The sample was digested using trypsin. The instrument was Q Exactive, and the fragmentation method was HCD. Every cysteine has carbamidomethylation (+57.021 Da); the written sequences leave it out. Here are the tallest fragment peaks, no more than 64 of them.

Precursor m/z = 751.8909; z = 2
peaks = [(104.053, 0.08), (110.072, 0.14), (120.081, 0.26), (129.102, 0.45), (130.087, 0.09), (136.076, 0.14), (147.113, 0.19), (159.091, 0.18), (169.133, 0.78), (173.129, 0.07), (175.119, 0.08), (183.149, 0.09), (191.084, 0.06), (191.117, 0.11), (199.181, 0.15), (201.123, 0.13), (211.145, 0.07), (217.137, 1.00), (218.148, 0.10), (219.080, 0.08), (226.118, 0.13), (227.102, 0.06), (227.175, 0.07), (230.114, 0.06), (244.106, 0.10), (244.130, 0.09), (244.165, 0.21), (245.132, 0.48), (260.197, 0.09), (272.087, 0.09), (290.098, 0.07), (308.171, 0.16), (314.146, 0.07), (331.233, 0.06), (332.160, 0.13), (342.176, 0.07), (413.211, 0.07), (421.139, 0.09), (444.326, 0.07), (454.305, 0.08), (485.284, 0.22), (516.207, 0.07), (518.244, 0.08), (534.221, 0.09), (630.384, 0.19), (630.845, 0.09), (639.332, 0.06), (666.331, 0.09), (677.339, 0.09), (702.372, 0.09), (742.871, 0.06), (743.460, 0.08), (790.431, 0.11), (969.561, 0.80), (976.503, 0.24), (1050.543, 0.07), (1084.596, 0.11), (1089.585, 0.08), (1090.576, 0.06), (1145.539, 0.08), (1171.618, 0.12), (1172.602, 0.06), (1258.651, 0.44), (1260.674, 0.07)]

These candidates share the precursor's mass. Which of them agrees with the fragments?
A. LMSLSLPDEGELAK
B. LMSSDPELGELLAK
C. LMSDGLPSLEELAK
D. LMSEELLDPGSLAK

It's B: LMSSDPELGELLAK.

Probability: 99%
Peak assignments: [(104.05, "imm. M"), (129.10, "y1-H2O"), (130.09, "y1-NH3"), (147.11, "y1"), (191.08, "int MS-CO"), (199.18, "int LL-CO"), (201.12, "y2-NH3"), (217.14, "a2"), (218.15, "y2"), (219.08, "int MS"), (227.10, "int PE"), (227.18, "int LL"), (245.13, "b2"), (272.09, "int SSD-H2O"), (290.10, "int SSD"), (331.23, "y3"), (332.16, "b3"), (421.14, "int MSSD"), (485.28, "y9++"), (516.21, "b5-H2O"), (534.22, "b5"), (630.38, "y6"), (639.33, "int PELGEL"), (743.46, "y7"), (969.56, "y9"), (1084.60, "y10"), (1171.62, "y11"), (1258.65, "y12")]
Looks chimeric with: VNQAIWLLCTGAR (2+, m/z 751.41): y1 175.12, b3 342.18, b4 413.21, y6 677.34, y8 976.50, y9 1089.59